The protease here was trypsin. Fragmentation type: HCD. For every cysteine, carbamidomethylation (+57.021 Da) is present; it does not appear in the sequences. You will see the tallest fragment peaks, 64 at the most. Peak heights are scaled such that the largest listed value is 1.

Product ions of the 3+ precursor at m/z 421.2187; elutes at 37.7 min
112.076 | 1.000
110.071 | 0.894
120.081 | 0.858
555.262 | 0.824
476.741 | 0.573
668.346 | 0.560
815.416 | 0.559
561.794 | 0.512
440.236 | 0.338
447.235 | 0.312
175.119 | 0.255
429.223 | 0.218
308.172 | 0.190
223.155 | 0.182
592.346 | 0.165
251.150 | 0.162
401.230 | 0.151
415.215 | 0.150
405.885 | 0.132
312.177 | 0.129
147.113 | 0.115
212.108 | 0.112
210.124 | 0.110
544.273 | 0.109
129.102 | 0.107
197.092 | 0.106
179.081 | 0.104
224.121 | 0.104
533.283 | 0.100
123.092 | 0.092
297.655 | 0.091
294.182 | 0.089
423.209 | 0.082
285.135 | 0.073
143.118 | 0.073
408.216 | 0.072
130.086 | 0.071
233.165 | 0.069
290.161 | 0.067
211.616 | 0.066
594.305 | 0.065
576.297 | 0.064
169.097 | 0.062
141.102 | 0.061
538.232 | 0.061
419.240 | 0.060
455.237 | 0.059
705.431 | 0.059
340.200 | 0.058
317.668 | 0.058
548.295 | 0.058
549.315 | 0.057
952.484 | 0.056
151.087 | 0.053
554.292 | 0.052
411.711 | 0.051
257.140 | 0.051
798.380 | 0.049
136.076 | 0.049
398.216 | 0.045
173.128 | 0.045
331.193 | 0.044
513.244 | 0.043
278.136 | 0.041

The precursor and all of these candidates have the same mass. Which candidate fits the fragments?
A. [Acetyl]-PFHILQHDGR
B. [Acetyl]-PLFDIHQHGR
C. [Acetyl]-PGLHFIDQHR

[Acetyl]-PGLHFIDQHR, labeled C. A count of matched b and y ions gives 3 for A, 5 for B and 18 for C.

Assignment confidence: 99%
Assignments: 112.076 a1+; 110.071 immonium H; 120.081 immonium F; 555.262 y4+; 476.741 y7++; 668.346 y5+; 815.416 y6+; 561.794 y9++; 440.236 y3+; 447.235 b4+; 175.119 y1+; 429.223 b4-H2O+; 308.172 internal GLH; 223.155 internal LH-CO; 251.150 internal LH; 415.215 precursor-H2O+++; 312.177 y2+; 212.108 y3-NH3++; 544.273 b9++; 197.092 b2+; 179.081 b2-H2O+; 224.121 b4++; 533.283 y8++; 297.655 b5++; 423.209 y3-NH3+; 285.135 internal HF; 408.216 y6++; 594.305 b5+; 576.297 b5-H2O+; 169.097 a2+; 538.232 y4-NH3+; 419.240 a4+; 455.237 internal GLHF; 411.711 b7++; 257.140 internal HF-CO; 398.216 internal LHF; 513.244 internal HFID; 278.136 y4++